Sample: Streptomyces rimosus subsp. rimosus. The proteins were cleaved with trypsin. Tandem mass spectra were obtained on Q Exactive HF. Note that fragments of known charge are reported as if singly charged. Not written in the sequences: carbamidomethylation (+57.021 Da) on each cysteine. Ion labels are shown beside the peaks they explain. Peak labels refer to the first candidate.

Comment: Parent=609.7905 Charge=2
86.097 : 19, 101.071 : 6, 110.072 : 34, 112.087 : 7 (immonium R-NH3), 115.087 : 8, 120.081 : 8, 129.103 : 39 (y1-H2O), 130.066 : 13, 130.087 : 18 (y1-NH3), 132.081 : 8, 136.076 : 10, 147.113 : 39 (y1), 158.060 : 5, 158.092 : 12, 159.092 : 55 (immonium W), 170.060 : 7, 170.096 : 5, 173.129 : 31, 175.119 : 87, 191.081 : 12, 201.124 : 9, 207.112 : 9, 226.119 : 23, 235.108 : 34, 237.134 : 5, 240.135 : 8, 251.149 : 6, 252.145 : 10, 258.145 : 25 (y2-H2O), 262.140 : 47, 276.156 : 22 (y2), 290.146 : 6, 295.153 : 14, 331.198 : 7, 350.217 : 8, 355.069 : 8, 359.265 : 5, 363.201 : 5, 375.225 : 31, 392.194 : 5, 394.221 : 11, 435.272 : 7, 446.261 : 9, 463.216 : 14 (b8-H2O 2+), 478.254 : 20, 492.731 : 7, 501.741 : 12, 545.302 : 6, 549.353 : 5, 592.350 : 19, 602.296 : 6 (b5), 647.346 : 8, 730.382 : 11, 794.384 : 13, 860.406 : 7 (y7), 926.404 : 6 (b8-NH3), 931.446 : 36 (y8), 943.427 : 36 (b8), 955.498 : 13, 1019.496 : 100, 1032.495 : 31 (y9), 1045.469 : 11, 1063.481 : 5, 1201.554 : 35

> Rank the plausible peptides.
WTASRPEDEK
Estimated confidence: confident, 99%

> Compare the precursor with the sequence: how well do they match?
The calculated m/z equals 609.7911; accordingly, the error equals -1.0 ppm.

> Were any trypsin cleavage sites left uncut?
It has none.

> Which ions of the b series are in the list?
b5 and b8.